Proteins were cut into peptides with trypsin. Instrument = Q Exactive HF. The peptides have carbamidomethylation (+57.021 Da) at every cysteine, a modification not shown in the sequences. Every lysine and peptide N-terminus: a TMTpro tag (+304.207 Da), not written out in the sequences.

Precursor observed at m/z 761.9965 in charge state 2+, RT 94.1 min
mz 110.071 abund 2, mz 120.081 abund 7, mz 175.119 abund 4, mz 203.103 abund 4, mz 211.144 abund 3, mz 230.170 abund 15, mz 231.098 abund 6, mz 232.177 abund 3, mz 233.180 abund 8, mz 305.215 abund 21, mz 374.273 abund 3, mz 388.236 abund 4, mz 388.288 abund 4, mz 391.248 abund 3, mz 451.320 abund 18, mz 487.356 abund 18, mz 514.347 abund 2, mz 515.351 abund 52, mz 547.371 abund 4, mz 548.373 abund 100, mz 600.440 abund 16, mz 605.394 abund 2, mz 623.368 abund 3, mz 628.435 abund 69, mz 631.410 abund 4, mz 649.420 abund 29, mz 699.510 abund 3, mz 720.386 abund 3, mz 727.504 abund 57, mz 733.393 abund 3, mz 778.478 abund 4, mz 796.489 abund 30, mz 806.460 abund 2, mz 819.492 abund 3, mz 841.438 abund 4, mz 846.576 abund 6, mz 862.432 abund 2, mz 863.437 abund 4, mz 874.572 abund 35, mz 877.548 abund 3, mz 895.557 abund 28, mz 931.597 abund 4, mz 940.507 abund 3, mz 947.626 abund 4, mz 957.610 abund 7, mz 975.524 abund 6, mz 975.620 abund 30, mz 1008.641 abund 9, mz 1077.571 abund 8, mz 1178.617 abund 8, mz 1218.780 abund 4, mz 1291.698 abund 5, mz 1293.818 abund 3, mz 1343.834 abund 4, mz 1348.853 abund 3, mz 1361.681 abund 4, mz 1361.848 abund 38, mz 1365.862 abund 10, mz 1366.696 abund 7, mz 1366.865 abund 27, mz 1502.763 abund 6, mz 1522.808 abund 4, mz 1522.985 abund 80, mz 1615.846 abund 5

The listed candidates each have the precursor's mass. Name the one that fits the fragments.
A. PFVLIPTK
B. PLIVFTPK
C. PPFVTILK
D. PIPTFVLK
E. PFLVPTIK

B

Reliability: very high
Ions assigned:
y2	548.373
p	1522.985
b3	628.435
b4	727.504
b2	515.351
b5	874.572
b6	975.620
y4	796.489
y3	649.420
y5	895.557
whole tag	305.215
a2	487.356
y1	451.320
a3	600.440
y6	1008.641
b6-H2O	957.610
imm F	120.081
a5	846.576
a6	947.626
y4-H2O	778.478
y3-H2O	631.410
a4	699.510
y5-H2O	877.548
a1	374.273